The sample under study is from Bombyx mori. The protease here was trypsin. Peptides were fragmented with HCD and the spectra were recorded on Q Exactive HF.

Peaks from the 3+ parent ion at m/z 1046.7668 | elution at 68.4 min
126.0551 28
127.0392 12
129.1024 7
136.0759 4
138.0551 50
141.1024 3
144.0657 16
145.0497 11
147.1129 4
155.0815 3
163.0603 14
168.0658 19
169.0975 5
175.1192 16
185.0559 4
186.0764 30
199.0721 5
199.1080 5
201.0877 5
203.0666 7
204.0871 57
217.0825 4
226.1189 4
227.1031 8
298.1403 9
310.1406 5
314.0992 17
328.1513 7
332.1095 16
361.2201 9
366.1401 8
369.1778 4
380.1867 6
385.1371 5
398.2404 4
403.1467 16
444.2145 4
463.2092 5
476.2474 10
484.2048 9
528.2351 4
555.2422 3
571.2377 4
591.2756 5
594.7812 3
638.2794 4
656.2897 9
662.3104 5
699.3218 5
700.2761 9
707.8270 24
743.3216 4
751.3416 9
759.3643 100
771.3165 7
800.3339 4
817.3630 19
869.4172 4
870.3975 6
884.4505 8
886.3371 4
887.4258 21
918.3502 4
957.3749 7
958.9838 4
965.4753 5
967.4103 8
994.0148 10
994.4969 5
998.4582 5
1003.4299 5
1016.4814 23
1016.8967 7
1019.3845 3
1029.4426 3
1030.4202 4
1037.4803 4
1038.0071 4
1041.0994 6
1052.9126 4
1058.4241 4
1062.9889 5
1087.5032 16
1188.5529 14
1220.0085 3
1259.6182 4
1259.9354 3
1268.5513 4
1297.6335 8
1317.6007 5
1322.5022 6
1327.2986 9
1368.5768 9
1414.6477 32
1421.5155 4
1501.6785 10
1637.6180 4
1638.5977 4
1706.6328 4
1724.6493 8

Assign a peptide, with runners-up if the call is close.
DSEAPAEADATM(+15.99)DTSESPETAEQPADDSVR [0.99]

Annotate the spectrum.
mz,ion
175.1192,y1
361.2201,y3
476.2474,y4
591.2756,y5
662.3104,y6
759.3643,y7
380.1867,y7(2+)
887.4258,y8
444.2145,y8(2+)
1087.5032,y10
1188.5529,y11
594.7812,y11(2+)
1317.6007,y12
1414.6477,y13
707.8270,y13(2+)
1501.6785,y14
751.3416,y14(2+)
967.4103,y18(2+)
1220.0085,y23(2+)
1368.5768,y26(2+)
203.0666,b2
332.1095,b3
403.1467,b4
571.2377,b6
700.2761,b7
771.3165,b8
886.3371,b9
957.3749,b10
1058.4241,b11
1637.6180,b16
1724.6493,b17
869.4172,y8-H2O
870.3975,y8-NH3
998.4582,y9-H2O
699.3218,y13-NH3(2+)
185.0559,b2-H2O
314.0992,b3-H2O
385.1371,b4-H2O
1706.6328,b17-H2O
743.3216,a8
1041.0994,precursor-NH3(3+)
141.1024,internal AP-CO
169.0975,internal AP
199.0721,internal SE-H2O
199.1080,internal PE-CO
201.0877,internal EA
217.0825,internal SE
226.1189,internal QP
227.1031,internal PE
298.1403,internal EAP
310.1406,internal PET-H2O
328.1513,internal PET
369.1778,internal EAPA
484.2048,internal PAEAD
555.2422,internal PAEADA
656.2897,internal PETAEQ

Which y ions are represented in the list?
y1, y3, y4, y5, y6, y7, y8, y10, y11, y12, y13, y14, y18, y23 and y26.